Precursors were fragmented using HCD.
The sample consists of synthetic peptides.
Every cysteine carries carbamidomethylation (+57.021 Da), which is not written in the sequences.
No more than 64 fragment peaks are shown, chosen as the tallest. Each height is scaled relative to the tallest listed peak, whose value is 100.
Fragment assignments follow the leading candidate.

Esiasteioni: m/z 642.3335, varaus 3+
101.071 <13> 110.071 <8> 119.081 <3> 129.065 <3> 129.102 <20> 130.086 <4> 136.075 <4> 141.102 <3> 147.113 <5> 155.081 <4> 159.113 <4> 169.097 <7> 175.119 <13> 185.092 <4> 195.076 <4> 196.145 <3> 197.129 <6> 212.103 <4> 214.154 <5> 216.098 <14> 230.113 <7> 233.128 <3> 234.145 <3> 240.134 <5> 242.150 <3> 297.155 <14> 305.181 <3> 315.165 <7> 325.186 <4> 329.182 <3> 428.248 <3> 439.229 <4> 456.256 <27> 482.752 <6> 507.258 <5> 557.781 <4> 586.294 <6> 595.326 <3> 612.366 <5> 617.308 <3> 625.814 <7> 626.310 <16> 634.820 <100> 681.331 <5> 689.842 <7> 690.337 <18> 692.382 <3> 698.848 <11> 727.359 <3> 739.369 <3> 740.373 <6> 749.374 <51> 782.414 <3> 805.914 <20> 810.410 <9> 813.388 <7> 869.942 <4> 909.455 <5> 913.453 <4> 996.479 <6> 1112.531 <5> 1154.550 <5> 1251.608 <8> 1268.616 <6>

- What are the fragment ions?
  101.07 = Imm-Q, 155.08 = int PG, 159.11 = a2, 169.10 = b2-H2O, 175.12 = y1, 185.09 = int PS, 212.10 = int TQ-H2O, 214.15 = int QI-CO, 216.10 = int SQ, 230.11 = int TQ, 242.15 = int QI, 297.16 = b3-H2O, 315.17 = b3, 329.18 = int SQI, 428.25 = b4, 439.23 = y4-NH3, 456.26 = y4, 507.26 = y9++, 557.78 = y10++, 586.29 = y11++, 595.33 = y5-NH3, 625.81 = y12-H2O++, 626.31 = y12-NH3++, 634.82 = y12++, 689.84 = y13-H2O++, 690.34 = y13-NH3++, 698.85 = y13++, 740.37 = y14-H2O++, 749.37 = y14++, 805.91 = y15++, 869.94 = y16++, 909.46 = y8-NH3, 913.45 = y17++, 996.48 = y9-NH3, 1154.55 = y11-NH3, 1251.61 = y12-NH3

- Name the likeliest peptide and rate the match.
  VSQITQPGTSGQERPPSR (confident, 99%)

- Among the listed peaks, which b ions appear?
  b3 and b4.